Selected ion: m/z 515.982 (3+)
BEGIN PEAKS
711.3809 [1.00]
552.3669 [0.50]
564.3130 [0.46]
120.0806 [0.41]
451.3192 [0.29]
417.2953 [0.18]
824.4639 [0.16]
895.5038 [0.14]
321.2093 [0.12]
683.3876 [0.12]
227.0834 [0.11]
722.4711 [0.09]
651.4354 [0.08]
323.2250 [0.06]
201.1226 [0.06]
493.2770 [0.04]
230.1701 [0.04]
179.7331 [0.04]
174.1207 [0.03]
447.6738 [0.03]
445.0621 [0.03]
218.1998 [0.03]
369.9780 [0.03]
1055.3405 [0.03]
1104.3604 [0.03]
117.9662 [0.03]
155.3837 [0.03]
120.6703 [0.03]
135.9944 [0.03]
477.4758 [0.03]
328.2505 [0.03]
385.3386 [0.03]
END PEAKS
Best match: (+304.21)-MGAFLAVTK(+304.21)
P(correct): 99%
PTMs: a TMTpro tag on the N-terminus and a TMTpro tag on K9
Chemical formula: C59[13C]14H122N12[15N]4O17S
Theoretical neutral mass: 1544.9246 Da
Explained intensity: 77%
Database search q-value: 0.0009
Order taken from the database: M1-G2
Labelled peaks: 120.0806 (immonium F) | 201.1226 (int. VT) | 451.3192 (y1) | 493.2770 (b2) | 552.3669 (y2) | 564.3130 (b3) | 651.4354 (y3) | 683.3876 (a4) | 711.3809 (b4) | 722.4711 (y4) | 824.4639 (b5) | 895.5038 (b6)

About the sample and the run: Enzyme used for proteolysis: trypsin. For these measurements the instrument was Orbitrap Exploris 480. Fragment m/z values are singly charged equivalents where a charge could be assigned, and as recorded otherwise.